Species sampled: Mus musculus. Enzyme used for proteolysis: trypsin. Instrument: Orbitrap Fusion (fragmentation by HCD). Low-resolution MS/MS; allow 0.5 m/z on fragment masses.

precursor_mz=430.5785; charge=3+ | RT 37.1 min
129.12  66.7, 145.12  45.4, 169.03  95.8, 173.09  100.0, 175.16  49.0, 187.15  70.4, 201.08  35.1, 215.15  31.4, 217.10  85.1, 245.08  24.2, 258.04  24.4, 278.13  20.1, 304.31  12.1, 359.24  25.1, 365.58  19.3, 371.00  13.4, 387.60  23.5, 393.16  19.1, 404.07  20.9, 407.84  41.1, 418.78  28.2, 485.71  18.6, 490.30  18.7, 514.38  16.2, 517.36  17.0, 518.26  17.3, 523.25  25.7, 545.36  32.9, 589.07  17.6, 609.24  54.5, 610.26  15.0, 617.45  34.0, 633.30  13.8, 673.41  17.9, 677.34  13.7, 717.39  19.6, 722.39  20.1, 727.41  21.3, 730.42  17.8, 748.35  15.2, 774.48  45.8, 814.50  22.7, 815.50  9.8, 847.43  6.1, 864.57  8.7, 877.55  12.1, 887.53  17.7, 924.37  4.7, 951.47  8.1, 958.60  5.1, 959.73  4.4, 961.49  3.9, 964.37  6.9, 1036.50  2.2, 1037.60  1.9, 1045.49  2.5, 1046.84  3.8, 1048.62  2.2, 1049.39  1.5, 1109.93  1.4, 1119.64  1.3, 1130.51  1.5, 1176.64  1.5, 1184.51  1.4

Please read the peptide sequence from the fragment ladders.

Taking the precursor at m/z 430.5785 with its charge of 3+, we get a neutral mass of 1288.714 Da.

The y ladder begins at 19.018 (water plus a proton) and is read from the C-terminus:
y1 175.16: +156.14 = R
y ion 545.36: +370.20 = a stretch that the mass alone does not identify
y ion 673.41: +128.05 = K/Q
y ion 774.48: +101.07 = T
y ion 887.53: +113.05 = L/I
y ion 958.60: +71.07 = A
y ion 1045.49: +86.89 = S
y ion 1176.64: +131.15 = M
Going from the last y ion to the whole peptide (MH+): 113.08 = L/I

b-ion series, N-terminus onward, starting at 1.007 (a proton):
b2 245.08: +244.07 = a gap that fits D + E, or F + P, or L/I + M, or M(+15.99) + P (order open)
b ion 617.45: +372.37 = maybe W + W

Together the steps give LMSALT(K/Q){370.20}R, with each open stretch written as its mass. I and L are not distinguished.

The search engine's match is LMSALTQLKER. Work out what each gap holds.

370.20 Da is LKE, whose residues add up to 370.222.
The peptide's calculated mass is 1288.717 Da.

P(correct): 0.99
Peak annotations:
* 217.10 = a2
* 175.16 = y1
* 774.48 = y6
* 617.45 = b6
* 545.36 = y4
* 523.25 = y9++
* 245.08 = b2
* 727.41 = b7-H2O
* 393.16 = y10+++
* 673.41 = y5
* 887.53 = y7
* 589.07 = y10++
* 514.38 = y9-H2O++
* 304.31 = y2 or a3
* 958.60 = y8
* 1045.49 = y9
* 1176.64 = y10